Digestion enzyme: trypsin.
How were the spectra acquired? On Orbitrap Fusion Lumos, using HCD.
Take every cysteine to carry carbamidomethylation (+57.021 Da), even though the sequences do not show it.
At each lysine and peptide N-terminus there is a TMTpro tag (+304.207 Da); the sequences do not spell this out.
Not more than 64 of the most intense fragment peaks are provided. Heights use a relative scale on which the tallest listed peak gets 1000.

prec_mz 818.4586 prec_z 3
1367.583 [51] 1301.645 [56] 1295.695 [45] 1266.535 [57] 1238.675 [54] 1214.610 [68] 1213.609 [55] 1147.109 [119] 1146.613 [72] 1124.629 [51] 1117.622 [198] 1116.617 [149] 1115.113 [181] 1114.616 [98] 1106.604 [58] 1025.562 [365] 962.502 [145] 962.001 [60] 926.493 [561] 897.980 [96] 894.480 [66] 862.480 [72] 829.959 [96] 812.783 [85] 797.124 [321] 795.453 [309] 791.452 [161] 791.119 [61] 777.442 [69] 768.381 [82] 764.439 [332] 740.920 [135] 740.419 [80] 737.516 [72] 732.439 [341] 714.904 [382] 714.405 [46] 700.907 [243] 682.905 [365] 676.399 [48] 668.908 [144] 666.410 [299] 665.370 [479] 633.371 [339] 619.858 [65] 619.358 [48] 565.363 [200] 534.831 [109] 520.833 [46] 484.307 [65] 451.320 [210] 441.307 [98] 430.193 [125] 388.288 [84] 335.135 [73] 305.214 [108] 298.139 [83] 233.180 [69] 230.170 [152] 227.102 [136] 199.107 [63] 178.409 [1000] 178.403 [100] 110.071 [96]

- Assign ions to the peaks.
  451.320 (y1); 565.363 (y2); 666.410 (y3); 795.453 (y4); 926.493 (y5); 1025.562 (y6); 1124.629 (y7); 1238.675 (y8); 737.516 (b1); 484.307 (b3++); 534.831 (b4++); 665.370 (b6++); 714.904 (b7++); 764.439 (b8++); 829.959 (b9++); 894.480 (b10++); 777.442 (y4-H2O); 797.124 (precursor-CH4SO+++); 812.783 (precursor-NH3+++); 305.214 (tag ion)

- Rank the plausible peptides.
  1. KTETM(+15.99)NVVMETNK, 0.99